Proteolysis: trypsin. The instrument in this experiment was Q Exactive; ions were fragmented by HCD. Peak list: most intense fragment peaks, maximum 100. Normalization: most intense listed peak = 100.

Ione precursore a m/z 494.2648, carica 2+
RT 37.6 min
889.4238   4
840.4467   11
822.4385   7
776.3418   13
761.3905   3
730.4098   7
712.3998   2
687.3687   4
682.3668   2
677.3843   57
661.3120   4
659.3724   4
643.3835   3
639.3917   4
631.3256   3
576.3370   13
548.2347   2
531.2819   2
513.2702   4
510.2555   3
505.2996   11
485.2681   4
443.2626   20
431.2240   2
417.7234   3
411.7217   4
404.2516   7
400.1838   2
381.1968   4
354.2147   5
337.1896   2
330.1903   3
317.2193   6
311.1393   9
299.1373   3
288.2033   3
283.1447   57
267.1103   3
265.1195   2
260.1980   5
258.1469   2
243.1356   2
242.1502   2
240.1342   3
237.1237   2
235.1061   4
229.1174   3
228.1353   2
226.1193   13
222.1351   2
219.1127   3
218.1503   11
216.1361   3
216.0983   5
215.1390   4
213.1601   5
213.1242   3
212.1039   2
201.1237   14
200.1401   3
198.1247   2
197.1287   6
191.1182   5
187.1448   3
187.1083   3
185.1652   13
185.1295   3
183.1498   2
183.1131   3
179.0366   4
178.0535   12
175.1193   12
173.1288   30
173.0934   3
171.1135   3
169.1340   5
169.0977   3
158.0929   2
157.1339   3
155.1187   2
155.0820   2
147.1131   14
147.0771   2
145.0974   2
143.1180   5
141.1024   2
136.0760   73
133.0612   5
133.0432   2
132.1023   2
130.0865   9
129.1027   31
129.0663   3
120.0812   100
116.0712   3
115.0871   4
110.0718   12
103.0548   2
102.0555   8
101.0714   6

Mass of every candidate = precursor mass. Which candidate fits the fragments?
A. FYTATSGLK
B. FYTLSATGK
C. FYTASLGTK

Answer: A
Looking at matched b and y ions, we get 9 for A, 5 for B and 6 for C.

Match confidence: confident, 99%
Peak labels: imm. F at 120.0812, y1-H2O at 129.1027, y1-NH3 at 130.0865, imm. Y at 136.0760, int(GL-CO) at 143.1180, int(TA-CO) at 145.0974, y1 at 147.1131, int(TA-H2O) at 155.0820, int(GL) at 171.1135, int(TA) at 173.0934, int(YT-CO) at 237.1237, int(SGL-H2O) at 240.1342, int(SGL) at 258.1469, y2 at 260.1980, int(YT) at 265.1195, a2 at 283.1447, b2 at 311.1393, y3 at 317.2193, y7-H2O++ at 330.1903, y4 at 404.2516, y8-H2O++ at 411.7217, y5 at 505.2996, y6 at 576.3370, y7-H2O at 659.3724, y7 at 677.3843, y8-H2O at 822.4385, y8 at 840.4467